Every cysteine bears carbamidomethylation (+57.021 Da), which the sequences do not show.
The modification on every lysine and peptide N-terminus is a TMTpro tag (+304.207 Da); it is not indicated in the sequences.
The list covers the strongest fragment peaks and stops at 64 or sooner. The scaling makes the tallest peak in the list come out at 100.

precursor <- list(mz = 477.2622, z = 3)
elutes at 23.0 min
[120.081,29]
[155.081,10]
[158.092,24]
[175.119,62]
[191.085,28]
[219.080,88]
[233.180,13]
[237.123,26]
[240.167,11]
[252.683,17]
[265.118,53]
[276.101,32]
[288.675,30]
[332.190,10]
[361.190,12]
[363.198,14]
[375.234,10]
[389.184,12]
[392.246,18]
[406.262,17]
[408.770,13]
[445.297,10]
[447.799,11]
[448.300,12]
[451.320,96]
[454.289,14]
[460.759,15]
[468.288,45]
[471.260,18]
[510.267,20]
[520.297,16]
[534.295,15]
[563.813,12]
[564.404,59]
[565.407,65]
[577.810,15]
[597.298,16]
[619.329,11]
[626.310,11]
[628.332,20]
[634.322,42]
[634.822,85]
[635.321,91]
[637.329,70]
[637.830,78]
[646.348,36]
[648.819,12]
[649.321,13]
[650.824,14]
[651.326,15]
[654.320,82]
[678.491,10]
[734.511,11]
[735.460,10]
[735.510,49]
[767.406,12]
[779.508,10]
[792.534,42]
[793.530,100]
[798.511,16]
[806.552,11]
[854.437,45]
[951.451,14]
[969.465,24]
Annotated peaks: 120.081 immonium F | 158.092 y1-NH3 | 175.119 y1 | 288.675 b2^2 | 332.190 b3^2 | 363.198 y3 | 460.759 b6^2 | 471.260 precursor-H2O^3 | 510.267 y4 | 534.295 b7^2 | 577.810 b8^2 | 597.298 y5 | 619.329 b9-H2O^2 | 628.332 b9^2 | 646.348 b3-NH3 | 654.320 y6 | 767.406 y7 | 854.437 y8 | 951.451 y9-H2O | 969.465 y9
Plausible peptides:
1. RDSLGSFSTR (very high)
Modifications: only the fixed ones
Calculated mass: 1428.7646 Da
Precursor error: +0.1 ppm
Bonds covered: 9 of 9
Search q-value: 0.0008
Protein match: 182 kDa tankyrase-1-binding protein (Tnks1bp1, P58871)
Protein's organism: Mus musculus
Neutral mass: 1428.765 Da

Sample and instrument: The sample is from Mus musculus. Recorded for this sample: extract: streptavidin-enriched biotinylated proteins; fraction: fraction 8. The proteins had been digested by trypsin. Tandem mass spectra were obtained by HCD.